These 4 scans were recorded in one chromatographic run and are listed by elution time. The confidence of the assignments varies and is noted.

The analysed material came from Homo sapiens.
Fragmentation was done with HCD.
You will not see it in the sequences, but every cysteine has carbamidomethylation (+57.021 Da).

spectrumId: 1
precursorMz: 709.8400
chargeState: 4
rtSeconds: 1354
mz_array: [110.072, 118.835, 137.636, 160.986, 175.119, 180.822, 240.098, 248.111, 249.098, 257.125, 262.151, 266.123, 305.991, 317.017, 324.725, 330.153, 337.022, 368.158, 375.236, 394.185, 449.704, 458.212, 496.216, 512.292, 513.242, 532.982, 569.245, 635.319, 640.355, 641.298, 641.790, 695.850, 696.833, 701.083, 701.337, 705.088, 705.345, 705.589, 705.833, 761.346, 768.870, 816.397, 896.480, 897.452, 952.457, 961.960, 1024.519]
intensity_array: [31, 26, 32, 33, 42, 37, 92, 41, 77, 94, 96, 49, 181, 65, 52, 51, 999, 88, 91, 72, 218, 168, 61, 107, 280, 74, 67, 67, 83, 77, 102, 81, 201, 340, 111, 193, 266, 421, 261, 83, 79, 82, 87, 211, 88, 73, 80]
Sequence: QHQHQQQQQQQQ(deam)QQQQQQHLSR, 15%; or QHQHQQQQQQQQQQQQQ(deam)QHLSR, 15%; or QHQHQQQQQQQQQQQQ(deam)QQHLSR, 15%; or QHQHQQQQQQQQQ(deam)QQQQQHLSR, 10%
Fragment annotation, assuming the first: {"175.119": "y1+", "262.151": "y2+", "375.236": "y3+", "512.292": "y4+", "640.355": "y5+", "896.480": "y7+", "1024.519": "y8+", "705.345": "y11++", "897.452": "y14++", "266.123": "b2+", "394.185": "b3+", "330.153": "b5++", "458.212": "b7++", "696.833": "y11-NH3++", "952.457": "y15-H2O++", "248.111": "b2-H2O+", "249.098": "b2-NH3+", "513.242": "b4-H2O+", "257.125": "b4-H2O++", "641.298": "b5-H2O+", "449.704": "b7-NH3++", "641.790": "b10-NH3++", "705.589": "p-NH3++++", "110.072": "H immonium"}

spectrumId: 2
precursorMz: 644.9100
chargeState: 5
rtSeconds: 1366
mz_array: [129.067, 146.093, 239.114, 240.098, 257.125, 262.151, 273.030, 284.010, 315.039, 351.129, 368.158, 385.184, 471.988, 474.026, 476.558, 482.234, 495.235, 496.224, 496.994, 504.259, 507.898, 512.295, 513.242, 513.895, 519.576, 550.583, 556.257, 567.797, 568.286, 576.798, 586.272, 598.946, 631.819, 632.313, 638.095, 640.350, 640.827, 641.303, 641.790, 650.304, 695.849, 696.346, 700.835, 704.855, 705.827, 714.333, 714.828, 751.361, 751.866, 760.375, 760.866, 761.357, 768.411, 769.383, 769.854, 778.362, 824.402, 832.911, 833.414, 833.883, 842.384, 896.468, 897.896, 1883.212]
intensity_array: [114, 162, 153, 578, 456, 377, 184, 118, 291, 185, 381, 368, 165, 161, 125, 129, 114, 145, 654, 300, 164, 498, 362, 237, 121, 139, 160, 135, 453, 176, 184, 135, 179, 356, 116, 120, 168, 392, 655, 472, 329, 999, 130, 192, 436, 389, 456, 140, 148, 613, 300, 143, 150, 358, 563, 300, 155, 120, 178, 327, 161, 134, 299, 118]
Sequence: QQQQHQHQQQQQQQQQQQQQQHLSR picked at isotope +1, 45%; or QQQQHQHQQQQQQQ(deam)QQQQQQQHLSR, 35%
Fragment annotation, assuming the first: {"262.151": "y2+", "512.295": "y4+", "640.350": "y5+", "768.411": "y6+", "896.468": "y7+", "576.798": "y9++", "640.827": "y10++", "704.855": "y11++", "832.911": "y13++", "257.125": "b2+", "385.184": "b3+", "513.242": "b4+", "650.304": "b5+", "778.362": "b6+", "586.272": "b9++", "714.333": "b11++", "476.558": "b11+++", "842.384": "b13++", "504.259": "y8-NH3++", "567.797": "y9-H2O++", "568.286": "y9-NH3++", "631.819": "y10-H2O++", "632.313": "y10-NH3++", "695.849": "y11-H2O++", "696.346": "y11-NH3++", "760.375": "y12-NH3++", "824.402": "y13-NH3++", "239.114": "b2-H2O+", "240.098": "b2-NH3+", "368.158": "b3-NH3+", "495.235": "b4-H2O+", "641.790": "b10-NH3++", "769.854": "b12-NH3++", "833.883": "b13-NH3++", "897.896": "b14-NH3++", "641.303": "p-NH3^5", "714.828": "b11++ iso1", "833.414": "y13++ iso1"}

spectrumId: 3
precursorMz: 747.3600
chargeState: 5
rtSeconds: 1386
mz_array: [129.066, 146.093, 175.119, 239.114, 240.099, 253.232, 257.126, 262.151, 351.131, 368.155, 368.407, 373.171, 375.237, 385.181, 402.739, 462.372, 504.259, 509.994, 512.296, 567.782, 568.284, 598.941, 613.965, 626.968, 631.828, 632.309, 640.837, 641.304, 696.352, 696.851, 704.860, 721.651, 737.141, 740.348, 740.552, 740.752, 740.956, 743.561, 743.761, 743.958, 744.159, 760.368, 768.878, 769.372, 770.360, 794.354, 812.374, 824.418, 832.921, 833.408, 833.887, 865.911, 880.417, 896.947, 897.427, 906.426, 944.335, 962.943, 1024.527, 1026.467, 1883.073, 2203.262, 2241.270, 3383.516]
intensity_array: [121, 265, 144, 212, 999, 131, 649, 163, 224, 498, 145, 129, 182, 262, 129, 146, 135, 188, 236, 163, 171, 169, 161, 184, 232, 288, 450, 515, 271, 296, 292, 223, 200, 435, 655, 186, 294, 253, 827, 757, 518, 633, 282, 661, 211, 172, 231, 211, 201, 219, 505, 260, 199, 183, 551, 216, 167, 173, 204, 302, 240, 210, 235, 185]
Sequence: QQQQQQQQHQHQQQQQQQQQQQQQQHLSR picked at isotope +1, 85%
Modifications: none
Explained intensity: 63%
Backbone bonds with an ion: 16 of 28
Fragment annotation: {"175.119": "y1+", "262.151": "y2+", "375.237": "y3+", "512.296": "y4+", "1024.527": "y8+", "640.837": "y10++", "704.860": "y11++", "768.878": "y12++", "832.921": "y13++", "896.947": "y14++", "257.126": "b2+", "385.181": "b3+", "641.304": "b5+", "769.372": "b6+", "897.427": "b7+", "906.426": "b14++", "504.259": "y8-NH3++", "567.782": "y9-H2O++", "568.284": "y9-NH3++", "631.828": "y10-H2O++", "632.309": "y10-NH3++", "696.352": "y11-NH3++", "760.368": "y12-NH3++", "239.114": "b2-H2O+", "240.099": "b2-NH3+", "368.155": "b3-NH3+", "833.887": "b13-NH3++", "743.561": "p-H2O^5", "743.761": "p-NH3^5", "696.851": "y11-NH3++ iso1", "743.958": "p-NH3^5 iso1", "744.159": "p-NH3^5 iso2"}

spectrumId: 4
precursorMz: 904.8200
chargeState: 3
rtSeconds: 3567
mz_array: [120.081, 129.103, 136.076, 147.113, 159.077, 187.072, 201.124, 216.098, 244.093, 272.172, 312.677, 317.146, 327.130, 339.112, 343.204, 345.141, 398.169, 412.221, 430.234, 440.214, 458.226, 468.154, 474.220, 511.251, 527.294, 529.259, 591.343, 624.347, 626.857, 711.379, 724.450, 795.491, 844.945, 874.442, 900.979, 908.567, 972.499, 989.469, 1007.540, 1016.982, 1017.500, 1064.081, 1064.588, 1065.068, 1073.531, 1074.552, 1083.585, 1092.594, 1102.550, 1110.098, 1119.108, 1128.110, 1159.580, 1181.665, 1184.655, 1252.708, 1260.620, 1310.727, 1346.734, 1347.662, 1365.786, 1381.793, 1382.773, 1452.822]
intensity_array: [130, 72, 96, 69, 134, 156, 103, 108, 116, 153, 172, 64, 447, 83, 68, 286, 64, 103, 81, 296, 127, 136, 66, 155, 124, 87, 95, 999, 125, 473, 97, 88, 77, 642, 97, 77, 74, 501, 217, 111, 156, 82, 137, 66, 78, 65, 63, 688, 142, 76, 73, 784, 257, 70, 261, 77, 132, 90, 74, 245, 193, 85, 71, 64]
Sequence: DAGTIAGLNVLRIINEPTAAAIAYGLD, 90%
Modifications: none
Error: -4.1 ppm
Explained intensity: 41%
Backbone bonds with an ion: 9 of 26
Fragment annotation: {"900.979": "y17++", "1007.540": "y19++", "1064.081": "y20++", "1092.594": "y21++", "1128.110": "y22++", "1184.655": "y23++", "187.072": "b2+", "244.093": "b3+", "345.141": "b4+", "458.226": "b5+", "529.259": "b6+", "1181.665": "b12+", "591.343": "b12++", "1083.585": "y21-H2O++", "1119.108": "y22-H2O++", "327.130": "b4-H2O+", "440.214": "b5-H2O+", "511.251": "b6-H2O+", "159.077": "a2+", "216.098": "a3+", "317.146": "a4+", "136.076": "Y immonium", "1064.588": "y20++ iso1"}